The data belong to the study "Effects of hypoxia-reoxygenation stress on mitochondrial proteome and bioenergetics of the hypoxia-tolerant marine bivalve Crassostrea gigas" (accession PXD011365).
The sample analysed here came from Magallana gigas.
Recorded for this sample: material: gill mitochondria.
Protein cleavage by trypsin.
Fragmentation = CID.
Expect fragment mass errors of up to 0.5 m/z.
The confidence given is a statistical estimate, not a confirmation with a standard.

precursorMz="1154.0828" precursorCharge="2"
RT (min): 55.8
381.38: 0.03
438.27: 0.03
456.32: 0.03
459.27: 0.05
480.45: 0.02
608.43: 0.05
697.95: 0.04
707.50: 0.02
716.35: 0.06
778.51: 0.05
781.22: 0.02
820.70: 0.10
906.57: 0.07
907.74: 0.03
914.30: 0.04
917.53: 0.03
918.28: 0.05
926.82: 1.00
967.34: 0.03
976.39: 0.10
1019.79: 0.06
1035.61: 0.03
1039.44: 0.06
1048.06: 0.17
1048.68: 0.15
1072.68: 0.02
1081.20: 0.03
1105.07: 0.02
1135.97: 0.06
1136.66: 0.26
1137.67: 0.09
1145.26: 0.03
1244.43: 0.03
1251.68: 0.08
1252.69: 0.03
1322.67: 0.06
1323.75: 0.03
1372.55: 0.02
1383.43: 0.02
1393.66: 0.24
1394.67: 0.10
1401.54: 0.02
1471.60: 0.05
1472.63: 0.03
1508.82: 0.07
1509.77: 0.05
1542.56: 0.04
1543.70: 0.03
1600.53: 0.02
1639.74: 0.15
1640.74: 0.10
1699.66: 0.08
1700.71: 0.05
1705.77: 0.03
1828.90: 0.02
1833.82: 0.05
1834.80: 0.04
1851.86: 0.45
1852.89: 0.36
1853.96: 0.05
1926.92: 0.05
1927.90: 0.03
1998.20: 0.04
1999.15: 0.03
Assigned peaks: 438.27 b5-18, 456.32 b5, 608.43 y5, 707.50 y6, 778.51 y7, 820.70 y15(2+), 906.57 y8, 907.74 y8 isotope, 926.82 y17(2+), 967.34 b10-18, 976.39 y18(2+), 1035.61 y9, 1048.06 y20(2+), 1136.66 y10, 1137.67 y10 isotope, 1251.68 y11, 1252.69 y11 isotope, 1322.67 y12, 1323.75 y12 isotope, 1393.66 y13, 1394.67 y13 isotope, 1401.54 b14, 1508.82 y14, 1509.77 y14 isotope, 1639.74 y15, 1640.74 y15 isotope, 1699.66 b17, 1700.71 b17 isotope, 1833.82 y17-18, 1851.86 y17, 1852.89 y17 isotope, 1926.92 b19, 1927.90 b19 isotope
Ranked matches:
1. VIGSVPDMDAADTEKAVQVAYK, probability 0.99
Modified residues: none
Chemical formula: C100H163N25O35S
Precursor error: +2.0 ppm
Share of listed intensity explained: 77%
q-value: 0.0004
Order not fixed by the main ion series: V1-I2, G3-S4, P6-D7, Q18-V19, A20-K22